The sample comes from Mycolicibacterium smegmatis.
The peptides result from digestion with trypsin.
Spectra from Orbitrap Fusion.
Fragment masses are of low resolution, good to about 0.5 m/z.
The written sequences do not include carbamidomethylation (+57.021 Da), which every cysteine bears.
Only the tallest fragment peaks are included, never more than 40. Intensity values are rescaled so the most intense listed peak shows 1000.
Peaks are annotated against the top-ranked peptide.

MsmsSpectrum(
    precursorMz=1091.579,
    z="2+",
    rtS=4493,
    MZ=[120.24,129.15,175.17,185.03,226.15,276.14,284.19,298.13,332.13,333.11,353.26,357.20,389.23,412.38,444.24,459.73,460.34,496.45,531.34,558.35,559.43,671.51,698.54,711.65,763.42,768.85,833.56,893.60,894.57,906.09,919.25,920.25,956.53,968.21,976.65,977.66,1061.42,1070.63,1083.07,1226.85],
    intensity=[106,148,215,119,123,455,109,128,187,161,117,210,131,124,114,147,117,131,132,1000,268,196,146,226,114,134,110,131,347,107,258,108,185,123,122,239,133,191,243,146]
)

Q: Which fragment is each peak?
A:
120.24: imm. F
129.15: y1-H2O
185.03: b2
276.14: y2
332.13: b3
444.24: y4-NH3
460.34: b4
531.34: a5
558.35: y5
671.51: y6
956.53: y9 or b9
1070.63: y10
1226.85: b12 or y12

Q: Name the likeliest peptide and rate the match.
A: ALFQVATPQGVNPSTIPQGEK (99%)

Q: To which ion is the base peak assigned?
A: Ion: y5. m/z: 558.35. Corresponds to the last 5 residues (PQGEK), charge 1+.

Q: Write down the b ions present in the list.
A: b2, b3 and b4.

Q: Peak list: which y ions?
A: y2, y5, y6 and y10.